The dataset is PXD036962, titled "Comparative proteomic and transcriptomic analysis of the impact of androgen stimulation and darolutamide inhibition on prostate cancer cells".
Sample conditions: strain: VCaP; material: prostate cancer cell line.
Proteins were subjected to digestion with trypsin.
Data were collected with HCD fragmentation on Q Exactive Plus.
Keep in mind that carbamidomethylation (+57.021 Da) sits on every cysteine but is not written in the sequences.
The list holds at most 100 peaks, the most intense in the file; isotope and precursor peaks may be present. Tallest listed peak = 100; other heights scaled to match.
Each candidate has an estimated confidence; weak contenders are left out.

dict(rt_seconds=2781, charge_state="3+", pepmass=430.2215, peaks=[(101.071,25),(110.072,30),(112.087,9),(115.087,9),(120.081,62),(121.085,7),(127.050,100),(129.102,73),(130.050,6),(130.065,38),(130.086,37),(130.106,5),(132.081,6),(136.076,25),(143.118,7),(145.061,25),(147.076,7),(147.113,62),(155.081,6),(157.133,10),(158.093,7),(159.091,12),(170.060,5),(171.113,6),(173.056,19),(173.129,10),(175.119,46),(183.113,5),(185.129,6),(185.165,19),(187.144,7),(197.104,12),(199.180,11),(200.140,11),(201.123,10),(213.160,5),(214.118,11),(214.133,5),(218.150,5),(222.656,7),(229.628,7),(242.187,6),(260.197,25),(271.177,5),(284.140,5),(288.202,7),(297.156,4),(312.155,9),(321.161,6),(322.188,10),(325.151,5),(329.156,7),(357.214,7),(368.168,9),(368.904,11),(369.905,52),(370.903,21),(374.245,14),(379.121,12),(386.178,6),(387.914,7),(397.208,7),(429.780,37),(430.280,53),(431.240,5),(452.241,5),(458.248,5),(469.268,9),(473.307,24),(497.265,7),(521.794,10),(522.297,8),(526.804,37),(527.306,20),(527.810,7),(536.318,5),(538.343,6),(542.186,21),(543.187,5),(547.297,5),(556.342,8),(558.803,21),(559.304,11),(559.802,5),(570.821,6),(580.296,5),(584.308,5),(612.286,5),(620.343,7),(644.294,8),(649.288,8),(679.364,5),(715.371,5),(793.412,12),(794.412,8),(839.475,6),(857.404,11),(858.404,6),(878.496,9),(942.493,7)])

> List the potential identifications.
{"GDGRPWM(ox)VNIK": "confident"}

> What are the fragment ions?
112.087 imm. R-NH3; 129.102 y1-H2O; 130.086 y1-NH3; 145.061 a2; 147.113 y1; 159.091 imm. W; 173.056 b2; 242.187 y2-H2O; 260.197 y2; 329.156 DGR internal; 357.214 y3-NH3; 368.168 b4-H2O; 386.178 b4; 452.241 y7++; 473.307 y4; 497.265 GRPW internal; 526.804 y9-CH4SO++; 527.306 y9-CH4SO++ isotope; 527.810 y9-CH4SO++ 2nd isotope; 556.342 y5-CH4SO; 558.803 y9++; 559.304 y9++ isotope; 559.802 y9++ 2nd isotope; 620.343 y5; 839.475 y7-CH4SO